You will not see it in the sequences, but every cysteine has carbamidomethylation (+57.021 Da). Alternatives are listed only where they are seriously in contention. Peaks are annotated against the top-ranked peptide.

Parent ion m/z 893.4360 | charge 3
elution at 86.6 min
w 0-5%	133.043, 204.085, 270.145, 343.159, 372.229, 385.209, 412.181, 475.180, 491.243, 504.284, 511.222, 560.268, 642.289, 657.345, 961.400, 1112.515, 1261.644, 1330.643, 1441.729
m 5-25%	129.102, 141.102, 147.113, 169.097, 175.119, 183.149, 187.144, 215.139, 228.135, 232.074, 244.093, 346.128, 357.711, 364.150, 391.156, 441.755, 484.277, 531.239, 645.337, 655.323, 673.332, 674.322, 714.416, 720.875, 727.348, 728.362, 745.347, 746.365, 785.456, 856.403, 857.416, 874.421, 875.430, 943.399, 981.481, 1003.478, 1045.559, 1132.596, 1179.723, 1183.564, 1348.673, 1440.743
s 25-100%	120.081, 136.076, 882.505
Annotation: 120.081 [F immonium]; 136.076 [Y immonium]; 141.102 [AP-CO internal]; 169.097 [AP internal]; 175.119 [y1]; 228.135 [GLG internal]; 357.711 [y6++]; 441.755 [y8++]; 504.284 [y4]; 645.337 [a8]; 655.323 [b8-H2O]; 673.332 [b8]; 714.416 [y6]; 785.456 [y7]; 882.505 [y8]; 981.481 [b12]; 1003.478 [y19++]; 1045.559 [y9]; 1132.596 [y10]; 1261.644 [y11]
First choice: M[+15.9949]GVGLGAAPGPGM[+15.9949]AFAESYPAPIETVR
Estimated confidence: 0.90
Mods: oxidation on M1 and oxidation on M13; Molecular formula: C118H184N30O37S2; Mass error: -0.7 ppm; Share of listed intensity explained: 51%; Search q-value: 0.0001; Protein match: Alpha-2-macroglobulin (LOC127362165, A0A8P4G730); Residues: 721-747; Order taken from the database: M1-A8, P9-G12, M13-A16, P22-I23, E24-V26

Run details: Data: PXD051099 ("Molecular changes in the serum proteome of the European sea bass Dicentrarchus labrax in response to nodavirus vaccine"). The sample comes from Dicentrarchus labrax. Sample details: material: blood serum. Peptides were generated by digestion with trypsin. Tandem mass spectra were obtained on Orbitrap Exploris 480.